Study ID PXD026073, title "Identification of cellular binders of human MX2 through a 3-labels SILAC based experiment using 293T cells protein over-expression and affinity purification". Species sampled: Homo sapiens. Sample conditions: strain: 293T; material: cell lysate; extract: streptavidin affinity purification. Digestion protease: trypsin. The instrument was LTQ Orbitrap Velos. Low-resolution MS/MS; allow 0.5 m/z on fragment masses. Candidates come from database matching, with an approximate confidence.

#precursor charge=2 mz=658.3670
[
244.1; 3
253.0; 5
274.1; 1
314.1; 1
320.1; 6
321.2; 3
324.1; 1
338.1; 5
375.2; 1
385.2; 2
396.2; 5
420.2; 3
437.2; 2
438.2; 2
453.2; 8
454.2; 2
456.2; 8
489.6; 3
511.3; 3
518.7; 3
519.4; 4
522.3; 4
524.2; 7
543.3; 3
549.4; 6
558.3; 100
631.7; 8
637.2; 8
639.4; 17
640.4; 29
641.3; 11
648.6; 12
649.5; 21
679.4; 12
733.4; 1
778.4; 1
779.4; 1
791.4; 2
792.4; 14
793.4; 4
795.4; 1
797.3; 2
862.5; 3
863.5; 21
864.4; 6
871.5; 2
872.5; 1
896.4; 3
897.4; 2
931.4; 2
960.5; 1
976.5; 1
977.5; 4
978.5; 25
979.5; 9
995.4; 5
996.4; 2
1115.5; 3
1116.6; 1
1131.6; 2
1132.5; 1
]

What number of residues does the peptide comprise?
11 residues in total.

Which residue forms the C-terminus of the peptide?
R, arginine.

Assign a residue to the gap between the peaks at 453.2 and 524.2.
The spacing comes out at 71.0. That corresponds to alanine (A), residue mass 71.0.

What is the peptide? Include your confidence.
SLHDALC[+57.0215]VVK[+8.0142]R[+10.0083] - 99%

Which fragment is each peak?
b3-H2O (320.1); b3 (338.1); y3 (420.2); b4 (453.2); b4 M+1 (454.2); y4 (519.4); b5 (524.2); y9^2 (558.3); b6 (637.2); prec-H2O^2 (649.5); y5 (679.4); y6 (792.4); y6 M+1 (793.4); b7 (797.3); y7 (863.5); y7 M+1 (864.4); b8 (896.4); b8 M+1 (897.4); b9-H2O (977.5); y8 (978.5); y8 M+1 (979.5); b9 (995.4); b9 M+1 (996.4); y9 (1115.5); y9 M+1 (1116.6); b10 (1131.6); b10 M+1 (1132.5)

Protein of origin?
T-complex protein 1 subunit alpha (TCP1, P17987), residues 391 to 401.

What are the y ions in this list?
y3, y4, y5, y6, y7, y8 and y9.

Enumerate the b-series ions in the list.
b3, b4, b5, b6, b7, b8, b9 and b10.

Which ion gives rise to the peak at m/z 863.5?
m/z 863.5 is due to y7, that is, the last 7 residues (ALCVVKR), charge 1+.